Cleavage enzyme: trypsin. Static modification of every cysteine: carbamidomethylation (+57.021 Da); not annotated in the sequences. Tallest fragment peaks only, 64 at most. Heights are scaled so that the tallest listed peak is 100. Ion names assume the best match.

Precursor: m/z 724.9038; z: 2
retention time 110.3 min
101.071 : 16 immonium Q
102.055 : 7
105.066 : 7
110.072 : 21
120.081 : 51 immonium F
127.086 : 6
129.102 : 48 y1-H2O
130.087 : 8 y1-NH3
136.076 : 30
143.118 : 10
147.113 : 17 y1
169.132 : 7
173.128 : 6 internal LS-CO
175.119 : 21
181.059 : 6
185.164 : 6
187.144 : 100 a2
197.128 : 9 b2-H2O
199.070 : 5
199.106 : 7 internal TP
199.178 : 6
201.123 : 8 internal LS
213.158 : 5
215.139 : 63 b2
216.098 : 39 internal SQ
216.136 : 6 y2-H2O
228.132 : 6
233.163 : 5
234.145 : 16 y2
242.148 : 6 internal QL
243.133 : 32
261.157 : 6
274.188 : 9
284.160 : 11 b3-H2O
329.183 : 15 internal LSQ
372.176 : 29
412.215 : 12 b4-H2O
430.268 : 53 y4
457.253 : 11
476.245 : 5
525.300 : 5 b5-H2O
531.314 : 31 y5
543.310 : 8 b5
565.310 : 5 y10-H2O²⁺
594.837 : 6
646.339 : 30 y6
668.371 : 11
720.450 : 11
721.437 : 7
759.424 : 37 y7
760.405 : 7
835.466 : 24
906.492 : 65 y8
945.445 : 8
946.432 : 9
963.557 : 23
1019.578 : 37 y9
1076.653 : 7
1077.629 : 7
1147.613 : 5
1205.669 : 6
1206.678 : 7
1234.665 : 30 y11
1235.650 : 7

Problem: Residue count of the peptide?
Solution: Length: 13 residues.

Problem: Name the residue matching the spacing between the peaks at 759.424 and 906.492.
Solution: The peaks are 147.068 apart, matching phenylalanine (F) with residue mass 147.068.

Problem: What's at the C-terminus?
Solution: Residue: lysine (K).

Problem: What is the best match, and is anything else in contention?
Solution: TLSQLFIDTPVSK (confidence 99%)

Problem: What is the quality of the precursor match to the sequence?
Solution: The calculated m/z equals 724.9034; accordingly, the error equals +0.6 ppm.

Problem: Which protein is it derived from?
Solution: Polycystin-2 (Pkd2, O35245), residues 250 to 262.

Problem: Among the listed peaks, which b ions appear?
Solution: b2 and b5.

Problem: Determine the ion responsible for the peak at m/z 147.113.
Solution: For m/z 147.113, the assignment is y1: the last residue (K), charge 1+.